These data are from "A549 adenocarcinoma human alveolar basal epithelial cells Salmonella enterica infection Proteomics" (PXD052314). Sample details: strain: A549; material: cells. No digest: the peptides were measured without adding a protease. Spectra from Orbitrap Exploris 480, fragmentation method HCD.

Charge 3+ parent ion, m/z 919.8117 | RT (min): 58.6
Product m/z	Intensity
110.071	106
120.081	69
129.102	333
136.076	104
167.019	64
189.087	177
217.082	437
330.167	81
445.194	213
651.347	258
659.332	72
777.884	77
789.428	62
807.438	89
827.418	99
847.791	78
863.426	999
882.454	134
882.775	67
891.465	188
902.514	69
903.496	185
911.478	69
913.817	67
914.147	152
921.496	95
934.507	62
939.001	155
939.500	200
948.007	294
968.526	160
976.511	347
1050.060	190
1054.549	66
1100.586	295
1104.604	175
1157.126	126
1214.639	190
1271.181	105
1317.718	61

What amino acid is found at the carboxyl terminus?
Leucine or isoleucine, written L/I.

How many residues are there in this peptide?
A total of 23 residues.

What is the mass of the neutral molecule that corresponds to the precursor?
(m/z − 1.00728) × 3 = 2756.413 Da.

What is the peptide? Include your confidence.
1) SELDLTYGNRYKNVKLPDAYERL (confidence 99%)

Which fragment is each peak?
imm Y (136.08), a2 (189.09), b2 (217.08), b3 (330.17), b4 (445.19), y5 (651.35), b6 (659.33), b13++ (777.88), b14++ (827.42), y21+++ (847.79), y7 (863.43), b15-H2O++ (882.45), b15++ (891.47), prec-H2O+++ (913.82), prec-NH3+++ (914.15), b16-H2O++ (939.00), b16-NH3++ (939.50), b16++ (948.01), y16++ (968.53), y8 (976.51), y17++ (1050.06), y18++ (1100.59), y9 (1104.60), y19++ (1157.13), y20++ (1214.64), y21++ (1271.18), y11 (1317.72)